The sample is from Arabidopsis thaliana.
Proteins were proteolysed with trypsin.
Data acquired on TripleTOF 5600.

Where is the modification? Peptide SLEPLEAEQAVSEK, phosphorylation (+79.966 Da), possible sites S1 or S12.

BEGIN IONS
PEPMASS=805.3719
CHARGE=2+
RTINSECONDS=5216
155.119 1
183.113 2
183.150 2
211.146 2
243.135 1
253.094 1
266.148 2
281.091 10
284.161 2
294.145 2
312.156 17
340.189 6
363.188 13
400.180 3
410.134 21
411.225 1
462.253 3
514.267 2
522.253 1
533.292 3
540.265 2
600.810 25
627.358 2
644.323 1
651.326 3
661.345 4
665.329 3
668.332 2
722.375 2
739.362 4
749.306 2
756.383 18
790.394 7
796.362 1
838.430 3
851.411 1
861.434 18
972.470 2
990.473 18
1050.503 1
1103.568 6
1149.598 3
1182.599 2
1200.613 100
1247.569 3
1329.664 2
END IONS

b3 at 410.134, y11^2+ at 600.810 and y11 at 1200.613 can be explained by S1 but not by S12. S(+79.97)LEPLEAEQAVSEK, with S1 as the site.

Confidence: near certain
Fragment annotation:
b2-98	183.113
int(PL-28)	183.150
int(PL)	211.146
int(LE)	243.135
a2	253.094
b2	281.091
b3-98	312.156
int(LEP)	340.189
y3	363.188
int(AEQA)	400.180
b3	410.134
int(PLEA)	411.225
y4	462.253
y5	533.292
int(PLEAE)	540.265
y11^2+	600.810
y6-17	644.323
b6-98	651.326
y6	661.345
y12^2+	665.329
b7-98	722.375
b6	749.306
precursor-98^2+	756.383
y7	790.394
precursor-18^2+	796.362
b8-98	851.411
y8	861.434
y9-18	972.470
y9	990.473
b10-98	1050.503
y10	1103.568
b11-98	1149.598
y11-18	1182.599
y11	1200.613
b11	1247.569
y12	1329.664